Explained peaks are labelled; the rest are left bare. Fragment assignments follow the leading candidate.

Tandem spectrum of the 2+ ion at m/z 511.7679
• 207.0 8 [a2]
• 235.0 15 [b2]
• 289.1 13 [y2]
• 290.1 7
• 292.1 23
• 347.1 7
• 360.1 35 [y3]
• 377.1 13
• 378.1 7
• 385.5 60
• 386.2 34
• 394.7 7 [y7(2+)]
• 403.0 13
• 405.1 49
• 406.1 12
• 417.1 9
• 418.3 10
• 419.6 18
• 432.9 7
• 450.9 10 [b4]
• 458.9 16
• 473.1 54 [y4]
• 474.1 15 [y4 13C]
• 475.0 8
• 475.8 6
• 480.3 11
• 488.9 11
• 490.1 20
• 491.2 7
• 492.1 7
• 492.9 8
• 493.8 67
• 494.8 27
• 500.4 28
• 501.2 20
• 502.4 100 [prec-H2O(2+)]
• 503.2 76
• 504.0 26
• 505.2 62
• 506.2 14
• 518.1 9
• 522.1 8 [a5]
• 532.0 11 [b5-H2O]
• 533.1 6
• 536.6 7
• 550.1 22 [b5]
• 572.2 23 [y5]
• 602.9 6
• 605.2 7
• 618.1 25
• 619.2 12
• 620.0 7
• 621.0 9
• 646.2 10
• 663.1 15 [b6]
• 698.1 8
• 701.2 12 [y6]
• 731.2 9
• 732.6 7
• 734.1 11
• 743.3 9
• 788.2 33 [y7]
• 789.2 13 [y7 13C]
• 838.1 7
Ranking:
* FSSEVIANR - 99%
Modifications: none | Chemical formula: C44H71N13O15 | Error: +1.9 ppm | Explained intensity: 32% | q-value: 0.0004 | Observed mass: 1021.521 Da | Stretches of unproven order: F1-S2, N8-R9

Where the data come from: Proteins were cut into peptides with trypsin. Method used for fragmentation: CID. Fragment m/z values are accurate only to about 0.5.